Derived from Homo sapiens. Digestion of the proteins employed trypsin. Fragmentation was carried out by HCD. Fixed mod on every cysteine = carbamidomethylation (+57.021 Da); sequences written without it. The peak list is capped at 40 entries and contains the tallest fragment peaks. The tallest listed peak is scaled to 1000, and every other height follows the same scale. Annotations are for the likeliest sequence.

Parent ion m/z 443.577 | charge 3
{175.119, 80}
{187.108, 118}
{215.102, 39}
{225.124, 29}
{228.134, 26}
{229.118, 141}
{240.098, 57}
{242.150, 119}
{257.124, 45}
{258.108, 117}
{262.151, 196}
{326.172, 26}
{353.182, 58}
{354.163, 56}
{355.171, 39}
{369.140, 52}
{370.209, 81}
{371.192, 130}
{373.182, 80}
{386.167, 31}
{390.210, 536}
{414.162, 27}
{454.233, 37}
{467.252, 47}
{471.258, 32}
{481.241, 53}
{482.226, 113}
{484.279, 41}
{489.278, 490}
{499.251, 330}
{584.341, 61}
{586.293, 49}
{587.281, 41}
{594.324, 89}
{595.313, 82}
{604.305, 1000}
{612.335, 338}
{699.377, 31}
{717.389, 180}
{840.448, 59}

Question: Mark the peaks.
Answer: y1 +R at 175.119 | y2 +S at 262.151 | y3 +Q at 390.210 | y4 +V at 489.278 | y5 +D at 604.305 | y6 +L at 717.389 | b2 +LQ at 242.150 | b3 +Q at 370.209 | b4 +E at 499.251 | b5 +I at 612.335 | b7 +LD at 840.448 | y3-NH3 at 373.182 | y5-H2O at 586.293 | y5-NH3 at 587.281 | y6-H2O at 699.377 | y8-H2O^2 at 471.258 | b2-NH3 at 225.124 | b3-NH3 at 353.182 | b4-H2O at 481.241 | b4-NH3 at 482.226 | b5-H2O at 594.324 | b5-NH3 at 595.313 | a5 at 584.341 | int. DV-CO at 187.108 | int. DV at 215.102 | int. VQ at 228.134 | int. LD at 229.118 | int. QE-H2O at 240.098 | int. QQ at 257.124 | int. QE at 258.108 | int. QEI at 371.192 | int. QQE at 386.167 | int. QEIL at 484.279

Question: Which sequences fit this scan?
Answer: LQQEILDVQSR
Probability: 98%

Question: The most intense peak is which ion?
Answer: It is y5 at m/z 604.305: the last 5 residues (DVQSR), charge 1+.

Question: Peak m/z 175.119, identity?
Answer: The identity of the m/z 175.119 peak is y1: the last residue (R), charge 1+.

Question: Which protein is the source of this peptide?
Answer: Advillin (AVIL, O75366), residues 607 to 617.